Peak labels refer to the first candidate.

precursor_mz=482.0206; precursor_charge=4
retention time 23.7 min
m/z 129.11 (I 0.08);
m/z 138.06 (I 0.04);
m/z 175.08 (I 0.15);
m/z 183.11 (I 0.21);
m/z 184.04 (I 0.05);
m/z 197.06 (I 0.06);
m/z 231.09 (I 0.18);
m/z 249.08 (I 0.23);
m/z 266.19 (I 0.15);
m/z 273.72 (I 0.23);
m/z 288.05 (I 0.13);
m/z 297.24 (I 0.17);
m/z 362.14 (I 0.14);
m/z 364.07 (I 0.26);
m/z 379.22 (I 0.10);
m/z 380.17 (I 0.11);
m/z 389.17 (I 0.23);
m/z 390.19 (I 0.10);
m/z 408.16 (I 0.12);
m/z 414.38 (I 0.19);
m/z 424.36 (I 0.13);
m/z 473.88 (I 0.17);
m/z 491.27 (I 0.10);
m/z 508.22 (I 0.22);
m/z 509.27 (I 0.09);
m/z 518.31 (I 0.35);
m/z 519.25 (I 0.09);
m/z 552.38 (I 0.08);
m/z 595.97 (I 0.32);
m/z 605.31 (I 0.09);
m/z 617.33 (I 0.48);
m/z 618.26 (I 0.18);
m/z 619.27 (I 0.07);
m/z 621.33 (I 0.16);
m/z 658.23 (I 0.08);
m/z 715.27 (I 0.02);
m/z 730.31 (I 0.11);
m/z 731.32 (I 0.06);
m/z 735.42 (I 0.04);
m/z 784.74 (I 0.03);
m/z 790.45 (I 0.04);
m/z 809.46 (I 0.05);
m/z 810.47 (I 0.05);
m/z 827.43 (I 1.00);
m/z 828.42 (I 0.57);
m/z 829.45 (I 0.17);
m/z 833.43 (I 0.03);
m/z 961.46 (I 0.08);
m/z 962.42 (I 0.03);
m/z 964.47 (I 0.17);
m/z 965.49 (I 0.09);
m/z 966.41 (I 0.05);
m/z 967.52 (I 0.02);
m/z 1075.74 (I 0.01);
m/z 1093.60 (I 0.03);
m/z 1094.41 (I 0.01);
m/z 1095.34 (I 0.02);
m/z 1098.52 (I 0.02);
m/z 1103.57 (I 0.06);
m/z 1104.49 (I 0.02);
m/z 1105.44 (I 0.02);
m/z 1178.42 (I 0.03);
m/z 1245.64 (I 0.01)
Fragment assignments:
y1	175.08
b2-NH3	249.08
b2	266.19
y2	288.05
b3-NH3	362.14
b3	379.22
y3	389.17
y7²⁺	414.38
b4-NH3	491.27
b4	508.22
b4 isotope	509.27
y4	518.31
y4 isotope	519.25
y10²⁺	595.97
y5	617.33
y5 isotope	618.26
b5	621.33
y6	730.31
y6 isotope	731.32
b6	735.42
y7-H2O	809.46
y7	827.43
y7 isotope	828.42
b8	961.46
b8 isotope	962.42
y8	964.47
y8 isotope	965.49
y9	1093.60
y9 isotope	1094.41
b9	1098.52
Shortlist:
* KHLEINPEHPIVETLR | 99%
Modified residues: none; Calculated monoisotopic mass: 1924.0530 Da; Error: +0.1 ppm; Explained intensity: 66%; Cleavages seen: 14 of 15; Observed mass: 1924.053 Da

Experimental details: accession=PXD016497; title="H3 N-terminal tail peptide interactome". In terms of species, the sample is from Xenopus laevis. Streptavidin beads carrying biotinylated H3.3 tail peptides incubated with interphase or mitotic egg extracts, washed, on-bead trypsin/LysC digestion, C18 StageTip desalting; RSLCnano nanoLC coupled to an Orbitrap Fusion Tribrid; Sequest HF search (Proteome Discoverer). Digest: trypsin. Fragmentation | HCD. Fragments were measured at unit resolution, so match them within 0.5 m/z.